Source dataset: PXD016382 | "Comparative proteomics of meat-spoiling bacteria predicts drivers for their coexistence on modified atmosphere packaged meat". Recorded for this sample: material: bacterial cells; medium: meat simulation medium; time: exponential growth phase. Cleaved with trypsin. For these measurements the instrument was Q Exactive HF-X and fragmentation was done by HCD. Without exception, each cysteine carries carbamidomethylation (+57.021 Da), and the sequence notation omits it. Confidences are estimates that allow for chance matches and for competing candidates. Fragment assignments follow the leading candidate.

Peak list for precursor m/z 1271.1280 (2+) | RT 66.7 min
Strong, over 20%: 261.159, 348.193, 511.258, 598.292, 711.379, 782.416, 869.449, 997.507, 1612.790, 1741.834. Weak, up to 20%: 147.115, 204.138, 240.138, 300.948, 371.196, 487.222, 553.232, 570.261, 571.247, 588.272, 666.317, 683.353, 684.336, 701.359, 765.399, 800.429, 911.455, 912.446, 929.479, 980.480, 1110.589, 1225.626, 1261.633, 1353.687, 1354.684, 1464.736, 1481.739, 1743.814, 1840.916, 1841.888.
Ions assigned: 147.115: y1, 204.138: y2, 261.159: y3, 348.193: y4, 511.258: y5, 598.292: y6, 711.379: y7, 782.416: y8, 869.449: y9, 997.507: y10, 1110.589: y11, 1225.626: y12, 1353.687: y13, 1481.739: y14, 1612.790: y15, 1741.834: y16, 1840.916: y17, 487.222: b5, 588.272: b6, 701.359: b7, 800.429: b8, 929.479: b9, 980.480: y10-NH3, 240.138: b3-H2O, 570.261: b6-H2O, 571.247: b6-NH3, 683.353: b7-H2O, 684.336: b7-NH3, 911.455: b9-H2O, 912.446: b9-NH3, 1354.684: y13 M+1
ID: GSLNDTLVEMQQDLQSAISYSGGK (confidence 99%)
Monoisotopic mass: 2540.2064 Da | Precursor error: +13.8 ppm | Explained intensity: 87% | Source protein: GMP reductase (guaC, A0A1D2KGK5) | Taxon: Brochothrix thermosphacta | Order taken from the database: G1-D5